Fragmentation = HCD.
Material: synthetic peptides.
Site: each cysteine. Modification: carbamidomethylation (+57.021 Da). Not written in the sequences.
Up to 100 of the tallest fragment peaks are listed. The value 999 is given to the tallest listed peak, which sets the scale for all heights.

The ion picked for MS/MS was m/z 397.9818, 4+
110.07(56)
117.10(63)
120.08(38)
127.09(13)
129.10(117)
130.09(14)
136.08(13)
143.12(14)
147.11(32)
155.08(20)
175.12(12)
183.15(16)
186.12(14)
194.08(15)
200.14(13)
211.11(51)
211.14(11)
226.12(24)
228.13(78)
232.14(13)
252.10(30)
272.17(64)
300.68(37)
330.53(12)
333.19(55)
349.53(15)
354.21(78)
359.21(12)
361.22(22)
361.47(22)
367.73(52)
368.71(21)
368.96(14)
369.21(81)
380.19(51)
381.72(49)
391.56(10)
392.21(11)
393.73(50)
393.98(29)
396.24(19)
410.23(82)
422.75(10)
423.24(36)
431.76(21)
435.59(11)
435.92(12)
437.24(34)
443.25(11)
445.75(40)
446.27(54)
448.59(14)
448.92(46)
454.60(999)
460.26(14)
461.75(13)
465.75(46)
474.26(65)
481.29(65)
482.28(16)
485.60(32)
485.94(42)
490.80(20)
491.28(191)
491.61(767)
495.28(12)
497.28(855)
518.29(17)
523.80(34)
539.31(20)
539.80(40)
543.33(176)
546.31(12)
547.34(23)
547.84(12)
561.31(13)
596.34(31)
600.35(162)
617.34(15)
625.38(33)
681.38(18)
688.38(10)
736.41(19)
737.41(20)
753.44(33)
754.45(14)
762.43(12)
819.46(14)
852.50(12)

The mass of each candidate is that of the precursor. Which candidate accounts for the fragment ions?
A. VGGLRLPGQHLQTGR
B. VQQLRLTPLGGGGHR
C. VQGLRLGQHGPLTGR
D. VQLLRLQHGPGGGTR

Candidate C, VQGLRLGQHGPLTGR.

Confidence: near certain, 99%
Fragment assignments: y1 = 175.12; y2 = 232.14; y3 = 333.19; y4 = 446.27; y5 = 543.33; y5(2+) = 272.17; y6 = 600.35; y6(2+) = 300.68; y7 = 737.41; y7(2+) = 369.21; y9(2+) = 461.75; y10(2+) = 518.29; y11(2+) = 596.34; y12(3+) = 435.59; y13(3+) = 454.60; y14(3+) = 497.28; b2 = 228.13; b8 = 852.50; b9(2+) = 495.28; b9(3+) = 330.53; b10(2+) = 523.80; b10(3+) = 349.53; b2-17 = 211.11; b7-17(2+) = 354.21; a2 = 200.14; parent-17(4+) = 393.73; GP-28 internal = 127.09; GP internal = 155.08; PL-28 internal = 183.15; PL internal = 211.14; immonium H = 110.07; parent-17(4+) iso1 = 393.98; y12(3+) iso1 = 435.92